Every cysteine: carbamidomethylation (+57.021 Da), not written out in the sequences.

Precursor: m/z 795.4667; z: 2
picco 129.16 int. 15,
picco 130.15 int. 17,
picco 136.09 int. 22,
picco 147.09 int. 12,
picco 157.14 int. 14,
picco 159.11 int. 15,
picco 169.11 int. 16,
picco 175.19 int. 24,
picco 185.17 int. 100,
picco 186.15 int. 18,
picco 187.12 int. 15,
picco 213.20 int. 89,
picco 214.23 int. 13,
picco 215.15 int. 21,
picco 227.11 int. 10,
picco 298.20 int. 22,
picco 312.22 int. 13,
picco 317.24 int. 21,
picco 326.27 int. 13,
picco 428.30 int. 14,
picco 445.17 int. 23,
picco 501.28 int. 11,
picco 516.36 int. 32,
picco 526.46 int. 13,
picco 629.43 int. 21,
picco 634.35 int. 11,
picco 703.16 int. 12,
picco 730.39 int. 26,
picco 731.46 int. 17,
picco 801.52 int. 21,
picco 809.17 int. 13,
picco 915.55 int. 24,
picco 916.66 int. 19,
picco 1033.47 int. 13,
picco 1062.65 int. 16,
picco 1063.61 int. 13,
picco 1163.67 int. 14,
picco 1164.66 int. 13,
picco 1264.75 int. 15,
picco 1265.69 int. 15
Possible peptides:
1. IVLTTFNATLAQGLK	secure, 99%
Calculated monoisotopic mass: 1588.9188 Da | Error: +0.0 ppm | Share of listed intensity explained: 65% | Taxon: Mycolicibacterium smegmatis | Precursor neutral mass: 1588.919 Da | Order taken from the database: I1-V2, G13-L14
Peak assignments:
y1-H2O 129.16
y1-NH3 130.15
y1 147.09
a2 185.17
b2 213.20
a3 298.20
y3 317.24
b3 326.27
y4-NH3 428.30
y4 445.17
y5 516.36
y6 629.43
y7 730.39
y8 801.52
y9 915.55
y10 1062.65
y10 iso1 1063.61
y11 1163.67
y11 iso1 1164.66
y12 1264.75
y12 iso1 1265.69

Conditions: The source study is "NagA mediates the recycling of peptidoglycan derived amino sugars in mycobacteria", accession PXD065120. The biological material was derived from Mycolicibacterium smegmatis. Experimental condition: material: whole cells; medium: Middlebrook 7H9; time: mid-exponential phase (OD600 0.8); genotype: wild type. The peptides result from digestion with trypsin. MS used: Orbitrap Fusion. Fragment masses are of low resolution, good to about 0.5 m/z.